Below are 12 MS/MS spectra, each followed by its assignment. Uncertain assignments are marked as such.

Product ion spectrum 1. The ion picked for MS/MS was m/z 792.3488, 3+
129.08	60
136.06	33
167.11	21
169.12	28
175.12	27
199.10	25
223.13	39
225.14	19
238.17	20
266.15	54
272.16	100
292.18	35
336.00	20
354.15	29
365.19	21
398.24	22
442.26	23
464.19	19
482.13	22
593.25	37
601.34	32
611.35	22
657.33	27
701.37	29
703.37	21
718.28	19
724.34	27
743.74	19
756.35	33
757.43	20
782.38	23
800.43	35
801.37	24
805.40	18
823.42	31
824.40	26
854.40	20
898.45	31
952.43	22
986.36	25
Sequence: TDHGAEIVYKS[Phospho]PVVSGDTS[Phospho]PR [probable, 90%]; TDHGAEIVYKS[Phospho]PVVSGDT[Phospho]SPR [outside chance, 5%]
Too few site-determining ions to place the modification firmly.
Mods: phosphorylation on S11 and phosphorylation on S19; Formula: C95H153N27O40P2; Matched intensity: 46%; Bonds covered: 9 of 20; Protein match: Microtubule-associated protein tau (Mapt, P10637)
Interpreted peaks (best match): immonium Y = 136.06 | y1 = 175.12 | b2-18 = 199.10 | y2 = 272.16 | b3 = 354.15 | y4-98 = 442.26 | b5-18 or y12^3 = 464.19 | b5 = 482.13 | b6-18 = 593.25 | b6 = 611.35 | y7-98 = 701.37 | b7 = 724.34 | y8-98 = 800.43 | b8-18 = 805.40 | b8 = 823.42 | y8 = 898.45 | b9 = 986.36

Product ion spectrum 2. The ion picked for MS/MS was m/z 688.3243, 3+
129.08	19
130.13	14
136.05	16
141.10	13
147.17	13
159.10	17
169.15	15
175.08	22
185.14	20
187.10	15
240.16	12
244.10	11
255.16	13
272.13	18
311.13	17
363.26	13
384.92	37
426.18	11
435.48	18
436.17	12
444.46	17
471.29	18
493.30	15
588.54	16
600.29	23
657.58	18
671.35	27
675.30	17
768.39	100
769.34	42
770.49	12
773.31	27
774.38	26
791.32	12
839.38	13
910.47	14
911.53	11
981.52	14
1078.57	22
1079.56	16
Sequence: GPSPSS[Phospho]PTPPPAAAPAEQAPR [favoured, 65%]; GPSPSSPT[Phospho]PPPAAAPAEQAPR [outside chance, 30%]
Too few site-determining ions to place the modification firmly.
Protein match: Glucocorticoid-induced transcript 1 protein (Glcci1, Q8K3I9)
Interpreted peaks (best match): y1 = 175.08 | y2-17 = 255.16 | y2 = 272.13 | a4 = 311.13 | y7^2 = 384.92 | b5 = 426.18 | b10-98^2 = 444.46 | y4 = 471.29 | b10^2 = 493.30 | y12^2 = 588.54 | y5 = 600.29 | y6 = 671.35 | y7 = 768.39 | y7 13C = 769.34 | b8-18 = 773.31 | b8 = 791.32 | y8 = 839.38 | y9 = 910.47 | y10 = 981.52 | y11 = 1078.57 | y11 13C = 1079.56

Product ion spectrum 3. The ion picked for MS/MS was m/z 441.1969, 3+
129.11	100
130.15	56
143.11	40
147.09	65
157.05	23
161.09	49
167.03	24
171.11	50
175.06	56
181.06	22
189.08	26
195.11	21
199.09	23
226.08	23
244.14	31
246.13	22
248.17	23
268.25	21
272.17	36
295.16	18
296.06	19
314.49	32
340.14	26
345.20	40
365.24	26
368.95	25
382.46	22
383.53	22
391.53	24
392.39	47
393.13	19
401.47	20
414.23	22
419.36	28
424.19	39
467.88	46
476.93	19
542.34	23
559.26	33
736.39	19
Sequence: TSTPTGHGAS[Phospho]PTK [probable, 95%]
Mods: phosphorylation on S10; Formula: C51H85N16O23P; Matched intensity: 40%; Bonds covered: 4 of 12; Protein match: Diacylglycerol lipase-alpha (Dagla, Q6WQJ1)
Interpreted peaks: y1-18 = 129.11 | y1 = 147.09 | a2 = 161.09 | b2-18 = 171.11 | b2 = 189.08 | y2 = 248.17 | y7-98^2 = 340.14 | y3 = 345.20 | y4-98 = 414.23 | y9-98^2 = 419.36 | y10-98^2 or y9^2 = 467.88 | y6-98 = 542.34 | y8-98 = 736.39

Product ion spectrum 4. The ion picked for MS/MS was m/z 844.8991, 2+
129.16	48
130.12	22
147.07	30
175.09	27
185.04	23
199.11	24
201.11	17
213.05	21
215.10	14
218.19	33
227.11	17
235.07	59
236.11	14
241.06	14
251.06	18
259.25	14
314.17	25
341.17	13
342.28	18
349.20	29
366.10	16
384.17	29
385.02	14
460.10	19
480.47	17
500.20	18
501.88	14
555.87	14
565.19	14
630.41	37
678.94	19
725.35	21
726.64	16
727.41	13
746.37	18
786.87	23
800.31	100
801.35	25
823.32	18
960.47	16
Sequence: unassigned

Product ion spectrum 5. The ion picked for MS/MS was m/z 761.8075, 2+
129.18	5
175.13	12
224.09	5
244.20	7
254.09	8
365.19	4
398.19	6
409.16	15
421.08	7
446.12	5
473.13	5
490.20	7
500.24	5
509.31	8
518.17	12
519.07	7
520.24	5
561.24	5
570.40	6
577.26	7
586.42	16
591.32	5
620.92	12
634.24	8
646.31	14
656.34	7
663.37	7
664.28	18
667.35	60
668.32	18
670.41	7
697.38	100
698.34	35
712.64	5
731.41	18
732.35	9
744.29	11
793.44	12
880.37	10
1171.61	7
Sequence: unassigned

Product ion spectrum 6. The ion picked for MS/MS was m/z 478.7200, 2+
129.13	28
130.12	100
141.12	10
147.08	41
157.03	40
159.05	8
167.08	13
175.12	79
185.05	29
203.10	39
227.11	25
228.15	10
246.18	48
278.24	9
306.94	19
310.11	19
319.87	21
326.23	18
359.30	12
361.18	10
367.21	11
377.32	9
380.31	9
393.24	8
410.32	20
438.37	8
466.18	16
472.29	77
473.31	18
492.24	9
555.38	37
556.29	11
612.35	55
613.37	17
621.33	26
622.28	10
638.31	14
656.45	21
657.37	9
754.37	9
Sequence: TTTT[Phospho]PEVK [probable, 95%]
Mods: phosphorylation on T4; Formula: C37H66N9O18P; Matched intensity: 46%; Bonds covered: 4 of 7; Protein match: Microtubule-associated protein 1B (Map1b, P14873)
Interpreted peaks: y1-18 = 129.13 | y1 = 147.08 | a2 = 175.12 | b2-18 = 185.05 | b2 = 203.10 | y2 = 246.18 | y4 = 472.29 | y4 13C = 473.31 | y5-98 = 555.38 | y5-98 13C = 556.29 | y6-98 = 656.45 | y6-98 13C = 657.37 | y6 = 754.37

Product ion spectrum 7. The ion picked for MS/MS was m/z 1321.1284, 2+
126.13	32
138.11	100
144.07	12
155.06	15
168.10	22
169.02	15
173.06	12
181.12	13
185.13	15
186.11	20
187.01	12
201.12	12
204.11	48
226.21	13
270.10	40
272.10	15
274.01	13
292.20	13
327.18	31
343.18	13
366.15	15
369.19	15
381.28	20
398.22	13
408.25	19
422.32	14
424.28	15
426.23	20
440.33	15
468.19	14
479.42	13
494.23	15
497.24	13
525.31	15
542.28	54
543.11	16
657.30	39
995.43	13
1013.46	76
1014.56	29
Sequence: unknown

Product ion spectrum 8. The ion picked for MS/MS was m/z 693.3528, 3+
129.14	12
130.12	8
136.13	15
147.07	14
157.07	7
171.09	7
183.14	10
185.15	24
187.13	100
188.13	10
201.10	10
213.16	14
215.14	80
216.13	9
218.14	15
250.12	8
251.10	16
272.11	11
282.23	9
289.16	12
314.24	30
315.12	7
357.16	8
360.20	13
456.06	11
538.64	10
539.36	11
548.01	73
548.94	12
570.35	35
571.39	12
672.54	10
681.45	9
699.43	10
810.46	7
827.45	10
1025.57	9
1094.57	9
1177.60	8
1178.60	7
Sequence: TLVLSSSPTS[Phospho]PTQEPLAAAK [favoured, 75%]; TLVLSSS[Phospho]PTSPTQEPLAAAK [outside chance, 15%]
Too few site-determining ions to place the modification firmly.
Protein match: Rab-3A-interacting protein (Rab3ip, Q68EF0)
Interpreted peaks (best match): y1-18 = 129.14 | y1 = 147.07 | a2 = 187.13 | y2-17 = 201.10 | b2 = 215.14 | y2 = 218.14 | y3-17 = 272.11 | y3 = 289.16 | b3 = 314.24 | y4 = 360.20 | y11-98^2 = 548.01 | y6 = 570.35 | y6 13C = 571.39 | b13-18^2 or y7-18 = 681.45 | y7 = 699.43 | y8-17 = 810.46 | y8 = 827.45 | y10 = 1025.57 | y11-98 = 1094.57

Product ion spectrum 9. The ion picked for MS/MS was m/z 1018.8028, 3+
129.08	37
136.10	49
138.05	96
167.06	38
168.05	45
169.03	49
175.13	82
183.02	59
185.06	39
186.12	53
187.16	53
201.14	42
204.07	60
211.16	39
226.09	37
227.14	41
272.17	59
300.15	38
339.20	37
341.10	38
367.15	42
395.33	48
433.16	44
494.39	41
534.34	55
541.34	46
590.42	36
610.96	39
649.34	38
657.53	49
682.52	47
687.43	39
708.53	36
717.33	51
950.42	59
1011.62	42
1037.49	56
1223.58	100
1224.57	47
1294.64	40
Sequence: no reliable match

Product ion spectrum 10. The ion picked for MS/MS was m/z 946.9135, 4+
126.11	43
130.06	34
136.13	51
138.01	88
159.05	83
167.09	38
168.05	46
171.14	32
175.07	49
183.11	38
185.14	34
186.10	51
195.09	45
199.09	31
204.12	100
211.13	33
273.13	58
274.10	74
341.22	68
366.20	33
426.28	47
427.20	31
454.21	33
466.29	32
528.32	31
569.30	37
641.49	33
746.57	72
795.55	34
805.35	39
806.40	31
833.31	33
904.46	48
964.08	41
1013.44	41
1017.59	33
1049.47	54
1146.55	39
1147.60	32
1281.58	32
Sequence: unknown

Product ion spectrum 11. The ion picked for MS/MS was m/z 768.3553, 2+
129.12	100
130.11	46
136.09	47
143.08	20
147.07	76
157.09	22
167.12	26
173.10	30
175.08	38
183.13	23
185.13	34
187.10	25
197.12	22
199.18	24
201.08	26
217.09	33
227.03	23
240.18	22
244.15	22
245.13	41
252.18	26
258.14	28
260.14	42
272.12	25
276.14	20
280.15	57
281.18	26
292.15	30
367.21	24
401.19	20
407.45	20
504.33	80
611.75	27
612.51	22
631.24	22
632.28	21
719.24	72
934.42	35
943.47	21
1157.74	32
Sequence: KYS[Phospho]DTDIEPFLK [favoured, 65%]; KYSDT[Phospho]DIEPFLK [outside chance, 20%]
Too few site-determining ions to place the modification firmly.
Protein match: Cytoskeleton-associated protein 5 (Ckap5, A2AGT5)
Interpreted peaks (best match): y1-18 = 129.12 | immonium Y = 136.09 | y1 = 147.07 | y2 = 260.14 | b2 = 292.15 | y3 = 407.45 | y4 = 504.33 | parent-98^2 = 719.24 | b8-98 = 934.42

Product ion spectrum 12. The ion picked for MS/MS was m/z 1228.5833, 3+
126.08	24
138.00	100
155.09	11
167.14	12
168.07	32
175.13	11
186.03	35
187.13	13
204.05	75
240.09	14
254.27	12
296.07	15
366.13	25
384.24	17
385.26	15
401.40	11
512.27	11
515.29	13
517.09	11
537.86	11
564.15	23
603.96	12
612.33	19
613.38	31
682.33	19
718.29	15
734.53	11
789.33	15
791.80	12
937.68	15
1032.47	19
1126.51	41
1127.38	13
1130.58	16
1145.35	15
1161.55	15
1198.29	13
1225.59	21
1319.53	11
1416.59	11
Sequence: not identified

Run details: The sample originates from Mus musculus. These spectra were measured on Orbitrap Fusion Lumos. Expect fragment mass errors of up to 0.5 m/z.